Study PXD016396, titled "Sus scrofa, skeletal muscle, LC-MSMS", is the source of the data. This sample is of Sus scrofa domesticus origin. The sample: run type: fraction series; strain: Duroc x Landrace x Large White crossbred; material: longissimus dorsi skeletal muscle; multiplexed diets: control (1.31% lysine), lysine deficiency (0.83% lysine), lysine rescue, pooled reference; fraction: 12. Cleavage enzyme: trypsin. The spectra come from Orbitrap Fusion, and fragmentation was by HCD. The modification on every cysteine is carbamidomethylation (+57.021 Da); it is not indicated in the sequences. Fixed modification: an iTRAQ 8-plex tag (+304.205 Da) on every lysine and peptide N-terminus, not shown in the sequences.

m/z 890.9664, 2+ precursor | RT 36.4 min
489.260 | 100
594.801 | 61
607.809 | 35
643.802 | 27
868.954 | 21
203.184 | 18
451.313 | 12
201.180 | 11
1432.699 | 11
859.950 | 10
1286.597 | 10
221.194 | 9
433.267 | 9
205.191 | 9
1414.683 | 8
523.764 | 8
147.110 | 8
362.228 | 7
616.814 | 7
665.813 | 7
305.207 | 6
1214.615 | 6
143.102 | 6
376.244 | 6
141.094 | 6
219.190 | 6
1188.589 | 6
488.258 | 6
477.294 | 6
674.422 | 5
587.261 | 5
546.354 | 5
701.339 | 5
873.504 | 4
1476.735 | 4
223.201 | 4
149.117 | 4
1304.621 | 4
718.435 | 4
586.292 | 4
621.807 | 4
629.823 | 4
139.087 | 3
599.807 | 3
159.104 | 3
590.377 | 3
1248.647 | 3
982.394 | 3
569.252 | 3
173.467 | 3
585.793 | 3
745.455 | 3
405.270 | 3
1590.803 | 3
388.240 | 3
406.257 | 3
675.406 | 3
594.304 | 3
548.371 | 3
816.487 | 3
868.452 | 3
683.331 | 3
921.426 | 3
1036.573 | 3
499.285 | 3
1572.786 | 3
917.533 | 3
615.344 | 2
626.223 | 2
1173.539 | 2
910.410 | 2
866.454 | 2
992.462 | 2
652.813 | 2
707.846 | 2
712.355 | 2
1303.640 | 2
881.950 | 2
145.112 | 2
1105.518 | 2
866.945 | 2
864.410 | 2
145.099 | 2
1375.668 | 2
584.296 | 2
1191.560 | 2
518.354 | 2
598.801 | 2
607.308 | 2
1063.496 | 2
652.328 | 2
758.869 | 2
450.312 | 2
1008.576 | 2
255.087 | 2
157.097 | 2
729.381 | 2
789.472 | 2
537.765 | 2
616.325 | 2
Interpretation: TAIQAAGYPDK and a calcium ion in place of two protons (+37.947 Da), position not fixed by the fragments [low, 40%]
Precursor neutral mass: 1779.918 Da
Ions assigned:
406.257	b1
451.313	y1
477.294	b2
587.261	y2-17
590.377	b3
652.813	y9^2
683.331	y3-18
701.339	y3
718.435	b4
789.472	b5
864.410	y4
881.950	precursor-18^2
917.533	b7
921.426	y5
992.462	y6
1063.496	y7
1173.539	y8-18
1191.560	y8
1304.621	y9
1375.668	y10